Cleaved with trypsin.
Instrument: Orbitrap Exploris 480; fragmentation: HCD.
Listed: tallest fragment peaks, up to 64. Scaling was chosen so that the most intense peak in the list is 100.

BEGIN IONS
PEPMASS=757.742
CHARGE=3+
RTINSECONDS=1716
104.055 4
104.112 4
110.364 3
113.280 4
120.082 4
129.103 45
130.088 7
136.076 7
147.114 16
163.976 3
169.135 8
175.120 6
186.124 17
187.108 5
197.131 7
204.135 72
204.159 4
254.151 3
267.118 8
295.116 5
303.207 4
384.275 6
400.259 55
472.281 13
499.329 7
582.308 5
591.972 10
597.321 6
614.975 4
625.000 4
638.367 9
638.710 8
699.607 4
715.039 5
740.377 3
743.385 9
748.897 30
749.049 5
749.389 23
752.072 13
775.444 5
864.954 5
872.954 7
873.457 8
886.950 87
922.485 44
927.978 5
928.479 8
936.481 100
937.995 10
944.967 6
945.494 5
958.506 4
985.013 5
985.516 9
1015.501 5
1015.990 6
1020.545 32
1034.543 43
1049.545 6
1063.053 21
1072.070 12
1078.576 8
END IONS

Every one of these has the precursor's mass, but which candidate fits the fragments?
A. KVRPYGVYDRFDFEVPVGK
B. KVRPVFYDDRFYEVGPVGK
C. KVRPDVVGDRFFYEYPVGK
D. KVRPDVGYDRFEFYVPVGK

Option: A; peptide: KVRPYGVYDRFDFEVPVGK.

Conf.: 0.99
Peaks accounted for:
y1 147.114
y2 204.135
y3 303.207
y4 400.259
y5 499.329
y7 775.444
y10^2 597.321
y18^2 1072.070
y18^3 715.039
b3 384.275
b9 1078.576
b12^2 748.897
b14^2 886.950
b15^2 936.481
b16^2 985.013
b17^2 1034.543
b18^2 1063.053
y1-18 129.103
y1-17 130.088
y2-18 186.124
y2-17 187.108
y8-17 873.457
b12-17^2 740.377
b15-17^2 927.978
precursor-17^3 752.072
int. VP-28 169.135
int. VP 197.131
int. PVG 254.151
imm(F) 120.082
imm(Y) 136.076
b15-17^2 isotope 928.479
b16^2 isotope 985.516